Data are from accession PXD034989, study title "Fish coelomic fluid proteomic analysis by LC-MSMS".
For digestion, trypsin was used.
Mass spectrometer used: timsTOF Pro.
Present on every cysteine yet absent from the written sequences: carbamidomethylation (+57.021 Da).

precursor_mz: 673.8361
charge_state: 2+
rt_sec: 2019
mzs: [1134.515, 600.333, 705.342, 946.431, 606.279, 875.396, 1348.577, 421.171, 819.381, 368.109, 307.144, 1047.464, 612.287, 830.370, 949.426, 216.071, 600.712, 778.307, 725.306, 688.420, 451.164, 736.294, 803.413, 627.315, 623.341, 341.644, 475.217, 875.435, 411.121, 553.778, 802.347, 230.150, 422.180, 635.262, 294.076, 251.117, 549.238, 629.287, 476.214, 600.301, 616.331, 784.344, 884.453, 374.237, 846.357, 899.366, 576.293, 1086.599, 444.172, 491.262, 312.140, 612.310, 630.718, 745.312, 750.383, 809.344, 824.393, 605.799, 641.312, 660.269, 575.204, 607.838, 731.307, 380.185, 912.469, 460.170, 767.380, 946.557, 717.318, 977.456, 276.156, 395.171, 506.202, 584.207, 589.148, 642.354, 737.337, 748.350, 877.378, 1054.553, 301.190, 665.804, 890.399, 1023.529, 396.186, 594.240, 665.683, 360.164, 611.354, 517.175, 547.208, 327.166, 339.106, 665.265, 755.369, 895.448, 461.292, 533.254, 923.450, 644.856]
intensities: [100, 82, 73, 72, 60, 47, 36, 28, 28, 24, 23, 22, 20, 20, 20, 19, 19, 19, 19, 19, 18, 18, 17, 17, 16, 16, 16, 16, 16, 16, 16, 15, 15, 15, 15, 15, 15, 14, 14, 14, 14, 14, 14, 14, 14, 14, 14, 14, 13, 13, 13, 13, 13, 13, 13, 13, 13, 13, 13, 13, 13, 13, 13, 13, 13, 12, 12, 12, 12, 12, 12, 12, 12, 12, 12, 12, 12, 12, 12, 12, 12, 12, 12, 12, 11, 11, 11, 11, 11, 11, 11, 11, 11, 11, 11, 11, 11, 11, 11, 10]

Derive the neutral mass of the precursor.
Neutral mass: 1345.658 Da; formula: (m/z − 1.00728) × 2.

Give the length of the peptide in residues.
It contains 13 residues.

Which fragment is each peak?
374.237 is y4, 600.333 is y6, 875.396 is y8, 946.431 is y9, 1047.464 is y10, 1134.515 is y11

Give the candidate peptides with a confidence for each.
VLSTACDPELGGK
Confidence: almost certain, 99%